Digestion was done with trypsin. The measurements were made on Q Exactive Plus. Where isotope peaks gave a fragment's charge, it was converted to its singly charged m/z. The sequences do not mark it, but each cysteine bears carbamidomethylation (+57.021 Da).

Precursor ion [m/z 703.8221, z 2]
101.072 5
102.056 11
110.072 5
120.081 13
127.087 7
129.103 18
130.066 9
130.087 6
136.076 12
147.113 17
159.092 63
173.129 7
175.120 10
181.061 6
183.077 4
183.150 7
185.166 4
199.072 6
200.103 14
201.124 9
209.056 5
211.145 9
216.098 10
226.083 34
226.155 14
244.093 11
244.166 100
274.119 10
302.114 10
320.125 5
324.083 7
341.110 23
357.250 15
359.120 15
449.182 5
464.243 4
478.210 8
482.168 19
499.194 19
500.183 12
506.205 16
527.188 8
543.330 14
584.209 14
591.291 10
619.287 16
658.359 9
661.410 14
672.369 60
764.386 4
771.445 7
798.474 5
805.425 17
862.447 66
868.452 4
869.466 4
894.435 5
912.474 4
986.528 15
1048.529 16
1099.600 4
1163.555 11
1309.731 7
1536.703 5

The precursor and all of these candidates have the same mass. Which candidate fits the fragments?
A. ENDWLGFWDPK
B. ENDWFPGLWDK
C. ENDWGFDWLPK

ENDWGFDWLPK, candidate C. Matches among the b and y ions: 7 for A, 6 for B and 11 for C.

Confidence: confident, 99%
Fragment annotation:
244.17,y2
862.45,y7
159.09,imm. W
226.08,b2-H2O
341.11,b3-H2O
129.10,y1-H2O
805.43,y6
147.11,y1
1048.53,y8
506.21,internal-DWGF
359.12,b3
357.25,y3
584.21,b5-H2O
543.33,y4
226.16,y2-H2O
120.08,imm. F
244.09,b2
102.06,a1
1163.56,y9
302.11,internal-DW
274.12,internal-DW-CO
216.10,a2
658.36,y5
211.15,internal-LP
527.19,b4-H2O
183.15,internal-LP-CO
130.09,y1-NH3
449.18,internal-FDW
320.13,internal-GFD